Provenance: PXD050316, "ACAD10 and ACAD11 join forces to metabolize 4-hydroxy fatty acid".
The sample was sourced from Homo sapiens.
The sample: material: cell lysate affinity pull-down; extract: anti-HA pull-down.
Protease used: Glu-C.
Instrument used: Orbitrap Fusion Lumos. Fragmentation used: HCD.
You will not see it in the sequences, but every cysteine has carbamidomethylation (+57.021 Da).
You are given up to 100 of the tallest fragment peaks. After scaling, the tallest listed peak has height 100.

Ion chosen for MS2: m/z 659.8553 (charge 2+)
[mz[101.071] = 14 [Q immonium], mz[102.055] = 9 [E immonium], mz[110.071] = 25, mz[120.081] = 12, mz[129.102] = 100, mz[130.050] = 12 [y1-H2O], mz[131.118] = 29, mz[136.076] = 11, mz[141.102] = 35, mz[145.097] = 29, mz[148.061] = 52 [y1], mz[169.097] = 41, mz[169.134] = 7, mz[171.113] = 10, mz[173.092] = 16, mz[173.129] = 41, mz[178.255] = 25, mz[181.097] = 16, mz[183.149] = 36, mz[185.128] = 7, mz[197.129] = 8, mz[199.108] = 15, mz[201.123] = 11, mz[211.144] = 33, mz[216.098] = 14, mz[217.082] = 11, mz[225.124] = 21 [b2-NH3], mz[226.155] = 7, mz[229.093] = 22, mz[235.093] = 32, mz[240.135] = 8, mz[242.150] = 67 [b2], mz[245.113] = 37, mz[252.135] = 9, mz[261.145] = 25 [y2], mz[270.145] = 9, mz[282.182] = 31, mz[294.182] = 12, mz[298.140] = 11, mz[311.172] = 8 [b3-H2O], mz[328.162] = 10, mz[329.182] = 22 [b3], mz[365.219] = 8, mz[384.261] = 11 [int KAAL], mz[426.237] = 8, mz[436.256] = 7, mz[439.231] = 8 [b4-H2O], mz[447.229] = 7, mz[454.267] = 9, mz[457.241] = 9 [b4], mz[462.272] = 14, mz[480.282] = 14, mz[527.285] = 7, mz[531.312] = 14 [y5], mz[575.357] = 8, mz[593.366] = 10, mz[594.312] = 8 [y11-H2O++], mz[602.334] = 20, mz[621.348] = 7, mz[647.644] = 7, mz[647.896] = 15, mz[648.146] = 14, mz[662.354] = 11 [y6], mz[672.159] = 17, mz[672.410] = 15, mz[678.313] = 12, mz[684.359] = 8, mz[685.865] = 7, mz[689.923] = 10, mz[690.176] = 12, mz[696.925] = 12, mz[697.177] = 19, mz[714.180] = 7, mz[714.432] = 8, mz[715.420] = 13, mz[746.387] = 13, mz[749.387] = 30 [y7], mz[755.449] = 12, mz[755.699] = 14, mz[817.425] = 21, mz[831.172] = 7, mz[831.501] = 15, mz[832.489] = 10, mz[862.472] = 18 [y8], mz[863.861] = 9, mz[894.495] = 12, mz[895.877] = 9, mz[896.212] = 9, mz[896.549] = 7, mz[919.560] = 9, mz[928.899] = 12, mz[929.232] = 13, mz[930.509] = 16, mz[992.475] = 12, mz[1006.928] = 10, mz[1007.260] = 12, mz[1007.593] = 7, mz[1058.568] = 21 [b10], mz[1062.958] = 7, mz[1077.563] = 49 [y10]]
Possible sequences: {"LQSQLSMKAALE": "99%"}
Modifications: none; Chemical formula: C56H99N15O19S; Calculated monoisotopic mass: 1317.6962 Da; Precursor error: -0.1 ppm; Protein match: Keratin, type I cytoskeletal 19 (KRT19, P08727); Observed mass: 1317.696 Da; Order not shown by the fragments: L1-Q2, K8-A10